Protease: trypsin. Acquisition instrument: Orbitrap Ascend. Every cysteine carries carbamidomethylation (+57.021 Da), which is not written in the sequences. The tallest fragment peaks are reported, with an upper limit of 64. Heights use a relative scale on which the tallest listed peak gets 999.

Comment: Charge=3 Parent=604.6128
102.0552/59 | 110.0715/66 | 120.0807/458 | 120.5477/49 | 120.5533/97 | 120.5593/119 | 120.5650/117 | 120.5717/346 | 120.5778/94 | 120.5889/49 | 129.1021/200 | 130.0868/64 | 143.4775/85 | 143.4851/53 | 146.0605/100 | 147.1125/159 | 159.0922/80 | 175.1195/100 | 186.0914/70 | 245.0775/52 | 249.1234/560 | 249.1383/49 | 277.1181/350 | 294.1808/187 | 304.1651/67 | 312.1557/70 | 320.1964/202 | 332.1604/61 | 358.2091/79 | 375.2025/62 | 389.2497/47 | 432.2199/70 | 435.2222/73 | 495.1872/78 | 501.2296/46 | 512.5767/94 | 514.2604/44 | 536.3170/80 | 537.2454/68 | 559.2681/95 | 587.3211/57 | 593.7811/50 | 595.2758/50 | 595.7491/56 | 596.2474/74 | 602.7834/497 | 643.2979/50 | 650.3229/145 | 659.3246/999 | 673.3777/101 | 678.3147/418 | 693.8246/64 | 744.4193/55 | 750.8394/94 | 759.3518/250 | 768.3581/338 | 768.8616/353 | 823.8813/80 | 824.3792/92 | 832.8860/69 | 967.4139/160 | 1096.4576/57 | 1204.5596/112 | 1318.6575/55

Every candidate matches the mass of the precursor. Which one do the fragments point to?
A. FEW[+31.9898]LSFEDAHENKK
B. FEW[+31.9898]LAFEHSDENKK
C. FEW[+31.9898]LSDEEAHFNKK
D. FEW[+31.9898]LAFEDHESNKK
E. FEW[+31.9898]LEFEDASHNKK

Choice C, FEW[+31.9898]LSDEEAHFNKK.

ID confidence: fairly confident, 90%
Explained peaks: {"y11^2+": 659.3246, "a2": 249.1234, "y10^2+": 602.7834, "imm F": 120.0807, "y12^2+ isotope": 768.8616, "b2": 277.1181, "y12^2+": 768.3581, "y12-18^2+": 759.3518, "y1-18": 129.1021, "y1": 147.1125, "y11-18^2+": 650.3229, "y10": 1204.5596, "y5": 673.3777, "y9^2+": 559.2681, "y12^3+": 512.5767, "y13-18^2+ isotope": 824.3792, "imm W": 159.0922, "y13-18^2+": 823.8813, "y4": 536.3170, "b3": 495.1872, "y13^2+": 832.8860, "W[+31.9898]L-28 internal": 304.1651, "imm H": 110.0715, "y1-17": 130.0868, "W[+31.9898]L internal": 332.1604, "imm E": 102.0552, "y6": 744.4193, "DE internal": 245.0775, "y10-18^2+": 593.7811, "y3": 389.2497}